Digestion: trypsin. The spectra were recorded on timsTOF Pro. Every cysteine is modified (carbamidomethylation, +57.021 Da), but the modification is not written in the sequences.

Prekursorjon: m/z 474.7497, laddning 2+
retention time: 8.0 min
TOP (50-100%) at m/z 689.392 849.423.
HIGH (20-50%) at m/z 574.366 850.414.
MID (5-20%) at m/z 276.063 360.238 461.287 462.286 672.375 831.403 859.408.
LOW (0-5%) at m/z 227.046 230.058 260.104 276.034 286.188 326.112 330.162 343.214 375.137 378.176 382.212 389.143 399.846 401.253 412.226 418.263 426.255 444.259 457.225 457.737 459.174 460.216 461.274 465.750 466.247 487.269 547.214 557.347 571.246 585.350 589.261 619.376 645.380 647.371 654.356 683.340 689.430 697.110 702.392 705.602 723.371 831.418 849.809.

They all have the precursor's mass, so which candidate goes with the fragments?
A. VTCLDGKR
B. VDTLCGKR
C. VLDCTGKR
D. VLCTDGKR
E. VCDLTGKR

VCDLTGKR, listed as E.

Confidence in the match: 0.99
Fragment annotation:
  849.423 y7
  689.392 y6
  574.366 y5
  672.375 y6-NH3
  276.063 int(CD)
  360.238 y3
  461.287 y4
  260.104 b2
  375.137 b3
  330.162 int(DLT)
  444.259 y4-NH3
  589.261 b5
  831.418 y7-H2O
  465.750 precursor-H2O++
  286.188 y2-NH3
  343.214 y3-NH3
  571.246 b5-H2O
  557.347 y5-NH3